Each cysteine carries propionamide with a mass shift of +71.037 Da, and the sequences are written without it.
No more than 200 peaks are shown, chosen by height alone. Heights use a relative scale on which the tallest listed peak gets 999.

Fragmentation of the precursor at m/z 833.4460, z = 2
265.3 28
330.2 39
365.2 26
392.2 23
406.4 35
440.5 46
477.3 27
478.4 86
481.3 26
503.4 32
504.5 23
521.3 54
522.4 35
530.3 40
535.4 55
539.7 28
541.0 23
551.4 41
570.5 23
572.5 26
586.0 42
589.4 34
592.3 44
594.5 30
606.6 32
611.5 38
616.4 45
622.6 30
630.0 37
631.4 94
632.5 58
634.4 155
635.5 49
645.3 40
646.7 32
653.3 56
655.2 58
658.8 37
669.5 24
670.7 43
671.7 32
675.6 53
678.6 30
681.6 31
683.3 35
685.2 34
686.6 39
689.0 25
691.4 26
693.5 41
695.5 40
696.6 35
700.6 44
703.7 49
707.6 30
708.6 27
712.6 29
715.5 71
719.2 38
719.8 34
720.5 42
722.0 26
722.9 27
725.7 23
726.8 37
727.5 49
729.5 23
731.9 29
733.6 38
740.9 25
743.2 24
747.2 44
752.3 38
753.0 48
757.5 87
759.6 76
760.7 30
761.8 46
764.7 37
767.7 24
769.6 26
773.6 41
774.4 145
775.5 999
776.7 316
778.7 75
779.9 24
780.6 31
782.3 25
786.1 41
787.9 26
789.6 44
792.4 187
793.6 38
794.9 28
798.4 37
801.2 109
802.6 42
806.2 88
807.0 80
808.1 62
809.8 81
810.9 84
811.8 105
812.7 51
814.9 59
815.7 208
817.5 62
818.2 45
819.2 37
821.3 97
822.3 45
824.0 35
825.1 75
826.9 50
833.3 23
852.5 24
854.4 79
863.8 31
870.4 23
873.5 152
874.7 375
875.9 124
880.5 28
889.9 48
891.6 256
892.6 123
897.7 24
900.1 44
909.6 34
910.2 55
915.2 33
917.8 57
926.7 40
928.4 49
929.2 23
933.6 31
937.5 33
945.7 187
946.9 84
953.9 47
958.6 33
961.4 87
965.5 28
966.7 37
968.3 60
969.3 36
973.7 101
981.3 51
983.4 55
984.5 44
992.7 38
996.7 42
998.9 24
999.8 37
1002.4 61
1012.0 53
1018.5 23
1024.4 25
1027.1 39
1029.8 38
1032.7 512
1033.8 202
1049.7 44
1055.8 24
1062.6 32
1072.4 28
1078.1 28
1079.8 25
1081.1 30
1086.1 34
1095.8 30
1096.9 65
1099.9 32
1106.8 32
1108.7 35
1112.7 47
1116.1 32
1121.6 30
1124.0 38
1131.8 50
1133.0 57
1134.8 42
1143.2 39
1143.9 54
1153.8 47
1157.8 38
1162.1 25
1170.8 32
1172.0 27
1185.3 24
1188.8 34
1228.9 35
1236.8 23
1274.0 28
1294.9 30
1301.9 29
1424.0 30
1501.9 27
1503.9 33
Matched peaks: 775.5 [y7], 1032.7 [y10], 874.7 [y8], 776.7 [y7 iso1], 891.6 [b8], 1033.8 [y10 iso1], 792.4 [b7], 945.7 [y9], 634.4 [b5], 873.5 [b8-18], 774.4 [b7-18], 875.9 [y8 iso1], 892.6 [b8 iso1], 757.5 [y7-18], 478.4 [y4], 535.4 [b4], 635.5 [b5 iso1], 616.4 [b5-18], 793.6 [b7 iso1], 406.4 [b3], 1188.8 [b11], 1170.8 [b11-18], 678.6 [y6], 1301.9 [b12], 1501.9 [b14-18], 1172.0 [b11-18 iso1], 365.2 [y3]
Interpretation: IEYEVSAVPTVLAM(ox)K [near certain]
Modified residues: oxidation on M14
Molecular formula: C75H124N16O24S
Calculated monoisotopic mass: 1664.8695 Da
Mass error: +4.8 ppm
Matched intensity: 37%
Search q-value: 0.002
Protein: Thioredoxin, mitochondrial (TXN2, Q99757)
Residues: 126-140

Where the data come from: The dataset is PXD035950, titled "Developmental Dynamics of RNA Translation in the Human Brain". Sampled organism(s): Homo sapiens. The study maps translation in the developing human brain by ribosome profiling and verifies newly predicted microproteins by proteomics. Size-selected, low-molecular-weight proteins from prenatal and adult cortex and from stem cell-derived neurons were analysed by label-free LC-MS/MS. Proteolysis was carried out with trypsin. The peptide ions were fragmented by CID; the mass spectrometer was LTQ Orbitrap Velos. Fragment m/z values are accurate only to about 0.5.